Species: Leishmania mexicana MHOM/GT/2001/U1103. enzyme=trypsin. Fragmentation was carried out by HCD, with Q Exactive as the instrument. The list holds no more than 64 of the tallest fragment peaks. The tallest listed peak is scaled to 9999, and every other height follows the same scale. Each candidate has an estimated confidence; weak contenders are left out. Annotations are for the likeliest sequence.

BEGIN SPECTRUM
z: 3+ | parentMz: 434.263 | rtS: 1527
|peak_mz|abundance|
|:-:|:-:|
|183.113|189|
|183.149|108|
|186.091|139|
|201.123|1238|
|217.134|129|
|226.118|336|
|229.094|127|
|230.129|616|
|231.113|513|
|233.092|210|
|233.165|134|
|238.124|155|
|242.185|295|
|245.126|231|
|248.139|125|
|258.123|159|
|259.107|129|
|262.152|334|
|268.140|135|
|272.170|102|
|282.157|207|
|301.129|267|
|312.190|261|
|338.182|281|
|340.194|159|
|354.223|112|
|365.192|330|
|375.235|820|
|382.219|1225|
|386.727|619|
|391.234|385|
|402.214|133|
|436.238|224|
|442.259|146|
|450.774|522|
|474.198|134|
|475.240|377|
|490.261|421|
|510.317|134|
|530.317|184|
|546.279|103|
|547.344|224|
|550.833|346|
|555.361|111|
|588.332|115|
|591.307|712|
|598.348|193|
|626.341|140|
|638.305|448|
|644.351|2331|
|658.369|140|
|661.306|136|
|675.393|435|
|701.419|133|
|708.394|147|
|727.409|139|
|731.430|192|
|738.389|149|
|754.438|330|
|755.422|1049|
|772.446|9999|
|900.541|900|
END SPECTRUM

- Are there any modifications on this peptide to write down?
  No reportable modification.

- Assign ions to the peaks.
  y_3 +PFK: 391.234
y_5 +QR: 675.393
y_6 +P: 772.446
y_6++: 386.727
y_7 +K: 900.541
y_7++: 450.774
y_9++ +SL: 550.833
b_2 +TV: 201.123
b_7: 754.438
y_5-NH3: 658.369
y_6-NH3: 755.422
y_7-NH3++: 442.259
b_2-H2O: 183.113
int. PQ: 226.118
int. LK: 242.185
int. PQR: 382.219
int. KPQR: 510.317
int. PQRPF: 626.341

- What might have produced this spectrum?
  TVSLKPQRPFK - almost certain

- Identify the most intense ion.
  m/z 772.446 = y_6; the last 6 residues (PQRPFK), charge 1+.

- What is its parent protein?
  pyruvate dehydrogenase (acetyl-transferring) (LMXM_18_1380, E9ARS2), residues 14 to 24.